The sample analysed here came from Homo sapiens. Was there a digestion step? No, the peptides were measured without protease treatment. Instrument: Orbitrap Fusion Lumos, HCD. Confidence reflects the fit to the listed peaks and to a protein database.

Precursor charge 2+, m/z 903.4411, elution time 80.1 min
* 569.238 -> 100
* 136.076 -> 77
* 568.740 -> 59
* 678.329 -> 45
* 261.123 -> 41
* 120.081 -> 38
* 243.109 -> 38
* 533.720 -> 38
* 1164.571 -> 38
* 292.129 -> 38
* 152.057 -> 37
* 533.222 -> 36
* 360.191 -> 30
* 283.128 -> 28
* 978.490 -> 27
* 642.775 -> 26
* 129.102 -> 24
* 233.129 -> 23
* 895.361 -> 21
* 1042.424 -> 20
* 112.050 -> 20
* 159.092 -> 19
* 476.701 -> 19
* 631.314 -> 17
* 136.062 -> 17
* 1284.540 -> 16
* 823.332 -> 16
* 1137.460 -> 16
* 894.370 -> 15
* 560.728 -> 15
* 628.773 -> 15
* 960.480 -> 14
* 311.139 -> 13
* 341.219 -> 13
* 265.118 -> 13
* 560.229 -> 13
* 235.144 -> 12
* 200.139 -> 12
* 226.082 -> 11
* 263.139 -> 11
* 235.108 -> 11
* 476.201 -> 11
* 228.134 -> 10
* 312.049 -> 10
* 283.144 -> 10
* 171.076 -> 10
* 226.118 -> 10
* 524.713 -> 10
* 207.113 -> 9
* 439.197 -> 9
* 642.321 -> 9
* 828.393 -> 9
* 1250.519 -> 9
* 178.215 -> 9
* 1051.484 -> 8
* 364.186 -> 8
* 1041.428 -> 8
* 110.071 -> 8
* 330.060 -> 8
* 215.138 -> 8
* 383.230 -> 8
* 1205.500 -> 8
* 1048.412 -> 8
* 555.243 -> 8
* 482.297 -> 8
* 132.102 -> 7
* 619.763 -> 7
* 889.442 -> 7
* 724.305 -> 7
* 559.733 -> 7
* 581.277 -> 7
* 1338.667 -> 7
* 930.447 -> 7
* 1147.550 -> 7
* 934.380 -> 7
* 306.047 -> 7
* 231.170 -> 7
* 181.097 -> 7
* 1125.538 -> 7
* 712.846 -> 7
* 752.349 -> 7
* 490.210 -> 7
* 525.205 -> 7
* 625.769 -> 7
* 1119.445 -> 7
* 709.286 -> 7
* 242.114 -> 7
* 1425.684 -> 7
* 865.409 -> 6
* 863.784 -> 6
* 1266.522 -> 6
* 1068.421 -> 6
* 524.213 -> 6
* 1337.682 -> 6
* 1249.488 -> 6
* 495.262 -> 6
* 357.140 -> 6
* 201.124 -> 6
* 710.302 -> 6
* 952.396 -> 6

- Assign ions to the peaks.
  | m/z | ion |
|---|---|
| 283.128 | y2 |
| 828.393 | y6 |
| 235.108 | b2 |
| 292.129 | b3 |
| 865.409 | b8 |
| 978.490 | b9 |
| 1164.571 | b10 |
| 631.314 | b11^2 |
| 712.846 | b12^2 |
| 265.118 | y2-H2O |
| 364.186 | y3-H2O |
| 960.480 | b9-H2O |
| 1147.550 | b10-NH3 |
| 207.113 | a2 |
| 360.191 | internal-PYV |
| 120.081 | Imm-F |
| 136.076 | Imm-Y |
| 159.092 | Imm-W |

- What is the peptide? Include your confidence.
  FSGTETNKIWPYVYT
Probability: 99%

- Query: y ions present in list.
  y2 and y6.

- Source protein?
  Adenylate kinase 4, mitochondrial (AK4, P27144), residues 194 to 208.